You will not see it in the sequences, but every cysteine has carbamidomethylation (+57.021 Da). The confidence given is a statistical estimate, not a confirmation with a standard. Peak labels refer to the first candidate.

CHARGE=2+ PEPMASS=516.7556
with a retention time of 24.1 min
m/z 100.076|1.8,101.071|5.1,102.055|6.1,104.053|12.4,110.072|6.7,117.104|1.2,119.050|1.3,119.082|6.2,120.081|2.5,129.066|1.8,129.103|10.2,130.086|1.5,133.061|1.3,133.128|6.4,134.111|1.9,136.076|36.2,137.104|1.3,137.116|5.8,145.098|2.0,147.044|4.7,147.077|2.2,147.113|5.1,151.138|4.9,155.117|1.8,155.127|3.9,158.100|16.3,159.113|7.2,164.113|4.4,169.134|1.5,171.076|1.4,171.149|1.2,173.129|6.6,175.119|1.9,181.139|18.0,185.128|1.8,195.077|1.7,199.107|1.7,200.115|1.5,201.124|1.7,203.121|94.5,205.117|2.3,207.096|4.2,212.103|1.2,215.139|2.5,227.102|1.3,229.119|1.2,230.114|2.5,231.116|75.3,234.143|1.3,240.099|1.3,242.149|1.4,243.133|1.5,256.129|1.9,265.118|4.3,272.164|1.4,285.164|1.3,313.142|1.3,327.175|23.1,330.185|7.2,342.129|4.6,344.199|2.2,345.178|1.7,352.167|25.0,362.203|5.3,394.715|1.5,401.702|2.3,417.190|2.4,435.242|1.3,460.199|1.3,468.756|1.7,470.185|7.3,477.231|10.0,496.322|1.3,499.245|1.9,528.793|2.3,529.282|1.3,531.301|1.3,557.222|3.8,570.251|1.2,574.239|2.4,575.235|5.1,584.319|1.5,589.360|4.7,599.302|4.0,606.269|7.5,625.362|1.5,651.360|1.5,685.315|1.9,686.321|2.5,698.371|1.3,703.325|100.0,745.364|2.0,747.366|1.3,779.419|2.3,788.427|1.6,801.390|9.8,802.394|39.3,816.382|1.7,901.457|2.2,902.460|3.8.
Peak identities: y(1) at 147.113; y(2) at 234.143; y(3) at 362.203; y(4) at 477.231; y(5) at 606.269; y(6) at 703.325; y(6)^2+ at 352.167; y(7) at 802.394; y(7)^2+ at 401.702; y(8) at 901.457; b(2) at 231.116; b(3) at 330.185; y(1)-H2O at 129.103; y(1)-NH3 at 130.086; y(3)-NH3 at 345.178; y(4)-NH3 at 460.199; y(4)-H2O^2+ at 230.114; y(6)-H2O at 685.315; a(2) at 203.121; int. PE-CO at 199.107; int. PE at 227.102; int. PED at 342.129; int. PEDQ at 470.185; int. PEDQS at 557.222; Q immonium at 101.071; E immonium at 102.055; M immonium at 104.053
Best candidate: MVVPEDQSK (prob. 99%)
Modifications: none
Monoisotopic mass: 1031.4957 Da
Precursor error: +0.9 ppm
Cleavages seen: 8 of 8
Precursor neutral mass: 1031.497 Da

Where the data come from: The sample was sourced from Homo sapiens. Recorded for this sample: extract: whole proteome; method: triplex SILAC (light/medium/heavy), basic reversed-phase fractionation, Q Exactive; silac mix: light DMSO, medium lenalidomide 1 uM, heavy lenalidomide 10 uM; fraction: 09. Protease used: trypsin. The fragmentation method was HCD.